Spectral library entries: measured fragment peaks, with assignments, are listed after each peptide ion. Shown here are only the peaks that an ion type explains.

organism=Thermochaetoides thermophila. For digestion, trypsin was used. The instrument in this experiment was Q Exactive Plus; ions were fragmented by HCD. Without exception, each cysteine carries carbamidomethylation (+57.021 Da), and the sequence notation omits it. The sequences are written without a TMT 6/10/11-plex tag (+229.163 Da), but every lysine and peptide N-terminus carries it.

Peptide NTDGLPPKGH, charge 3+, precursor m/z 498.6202
- 110.071 | 14 imm. H
- 156.076 | 16 y1
- 195.087 | 2 y2-H2O
- 213.098 | 8 y2
- 230.170 | 14 tag ion
- 285.681 | 1 y3++
- 334.207 | 26 y4++
- 344.212 | 4 b1
- 382.733 | 89 y5++
- 445.259 | 5 b2
- 455.316 | 3 int(PK)
- 512.338 | 5 int(PKG)
- 552.371 | 3 int(PPK)
- 560.286 | 30 b3
- 570.354 | 12 y3
- 589.310 | 2 a4
- 609.391 | 5 int(PPKG)
- 617.308 | 100 b4
- 641.381 | 9 b8++
- 649.395 | 2 y4-H2O
- 667.407 | 60 y4
- 669.893 | 11 b9++
- 702.397 | 54 a5
- 712.379 | 1 b5-H2O
- 730.392 | 79 b5
- 764.460 | 29 y5
Estimated probability: 99%

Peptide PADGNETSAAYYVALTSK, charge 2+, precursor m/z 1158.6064
- 136.075 | 12 imm. Y
- 230.170 | 77 tag ion
- 370.264 | 7 a2
- 376.274 | 23 y1
- 398.258 | 15 b2
- 463.306 | 28 y2
- 513.285 | 100 b3
- 564.354 | 49 y3
- 570.305 | 6 b4
- 677.439 | 31 y4
- 684.351 | 14 b5
- 748.475 | 47 y5
- 785.396 | 9 a6
- 813.393 | 27 b6
- 847.547 | 20 y6
- 914.440 | 14 b7
- 983.458 | 5 b8-H2O
- 1001.469 | 11 b8
- 1010.605 | 25 y7
- 1044.515 | 7 a9
- 1072.511 | 25 b9
- 1126.521 | 4 b10-NH3
- 1143.546 | 41 b10
- 1149.603 | 30 p-H2O++
- 1150.098 | 54 p-NH3++
- 1173.666 | 16 y8
- 1244.704 | 18 y9
- 1278.612 | 5 a11
- 1306.607 | 32 b11
- 1315.738 | 8 y10
- 1402.778 | 13 y11
- 1441.679 | 5 a12
- 1469.673 | 21 b12
- 1503.813 | 9 y12
- 1568.736 | 19 b13
- 1639.789 | 12 b14
- 1752.856 | 6 b15
- 1803.926 | 11 y15
Estimated probability: 99%

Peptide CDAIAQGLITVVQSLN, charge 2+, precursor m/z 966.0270
- 133.060 | 15 y1
- 173.128 | 9 int(TV-CO)
- 197.128 | 10 int(IT-H2O)
- 198.087 | 8 int(QS-H2O)
- 200.102 | 6 int(AQ)
- 201.123 | 16 int(TV)
- 215.139 | 6 int(IT)
- 216.097 | 7 int(QS)
- 228.133 | 16 y2-H2O
- 230.169 | 16 tag ion
- 246.144 | 7 y2
- 257.124 | 7 int(AQG)
- 315.165 | 10 y3-H2O
- 329.181 | 7 int(QSL)
- 461.235 | 6 y4
- 505.227 | 12 b2
- 576.264 | 20 b3
- 661.353 | 8 a4
- 689.346 | 49 b4
- 760.384 | 46 b5
- 888.442 | 52 b6
- 945.464 | 99 b7
- 1030.551 | 15 a8
- 1058.547 | 100 b8
- 1171.626 | 50 b9
- 1254.668 | 34 b10-H2O
- 1272.681 | 21 b10
- 1353.729 | 14 b11-H2O
- 1371.737 | 8 b11
- 1470.816 | 6 b12
Estimated probability: 99%

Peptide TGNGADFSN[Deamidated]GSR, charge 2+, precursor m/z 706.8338
- 112.086 | 3 imm. R-NH3
- 120.080 | 2 imm. F
- 158.092 | 4 y1-NH3
- 175.119 | 11 y1
- 230.170 | 19 tag ion
- 245.124 | 4 y2-NH3
- 301.161 | 3 y3-H2O
- 302.145 | 5 y3-NH3
- 303.221 | 4 a1
- 319.171 | 100 y3
- 331.217 | 8 b1
- 388.238 | 4 b2
- 416.188 | 9 y4-H2O
- 417.169 | 4 y4-NH3
- 434.198 | 13 y4
- 502.281 | 5 b3
- 521.229 | 4 y5
- 559.303 | 5 b4
- 602.344 | 4 a5
- 630.340 | 7 b5
- 668.299 | 39 y6
- 697.827 | 14 p-H2O++
- 698.319 | 15 p-NH3++
- 728.339 | 3 b6-NH3
- 745.366 | 57 b6
- 783.319 | 3 y7
- 892.435 | 11 b7
- 911.380 | 3 y9
- 951.469 | 3 a8
- 961.447 | 2 b8-H2O
- 979.466 | 11 b8
- 1025.419 | 2 y10
- 1076.481 | 3 b9-H2O
- 1077.474 | 4 b9-NH3
- 1082.449 | 12 y11
- 1094.492 | 58 b9
- 1151.505 | 3 b10
- 1238.541 | 4 b11
Estimated probability: 99%

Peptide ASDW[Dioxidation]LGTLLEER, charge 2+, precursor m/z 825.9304
- 158.092 | 5 y1-NH3
- 175.119 | 30 y1
- 230.170 | 100 tag ion
- 273.212 | 13 a1
- 301.207 | 15 b1
- 304.161 | 34 y2
- 388.238 | 6 b2
- 503.265 | 37 b3
- 721.335 | 17 b4
- 806.423 | 7 a5
- 816.925 | 19 p-H2O++
- 817.430 | 27 p-H2O++ isotope
- 834.419 | 10 b5
- 891.439 | 12 b6
- 930.528 | 8 y8
- 974.476 | 13 b7-H2O
- 992.487 | 27 b7
- 1087.558 | 7 b8-H2O
- 1105.571 | 25 b8
- 1131.567 | 40 y9-NH3
- 1148.594 | 29 y9
- 1218.654 | 15 b9
- 1263.614 | 8 y10
- 1347.697 | 16 b10
- 1350.653 | 20 y11
Estimated probability: 90%

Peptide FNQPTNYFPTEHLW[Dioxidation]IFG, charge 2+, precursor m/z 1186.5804
- 110.071 | 57 imm. H
- 120.080 | 19 imm. F
- 136.075 | 15 imm. Y
- 230.170 | 40 tag ion
- 310.138 | 17 int(PTE-H2O)
- 313.149 | 8 int(PTN)
- 328.149 | 10 int(PTE)
- 349.243 | 11 a1
- 377.237 | 15 b1
- 465.208 | 25 int(PTEH)
- 469.219 | 15 int(HLW[Dioxidation])
- 491.280 | 17 b2
- 578.292 | 10 int(PTEHL)
- 582.300 | 9 int(HLW[Dioxidation]I)
- 591.343 | 24 a3
- 619.338 | 75 b3
- 796.364 | 20 int(PTEHLW[Dioxidation])
- 817.441 | 12 b5
- 844.905 | 10 b12-NH3++
- 853.411 | 14 b12++
- 909.960 | 15 b13++
- 931.480 | 42 b6
- 1018.986 | 18 b14++
- 1066.544 | 19 a7
- 1094.545 | 62 b7
- 1131.550 | 7 y9
- 1213.613 | 14 a8
- 1214.620 | 21 a8 isotope
- 1224.589 | 12 b8-NH3
- 1241.612 | 74 b8
- 1242.615 | 100 b8 isotope
- 1439.717 | 7 b10
- 1568.751 | 15 b11
Estimated probability: 90%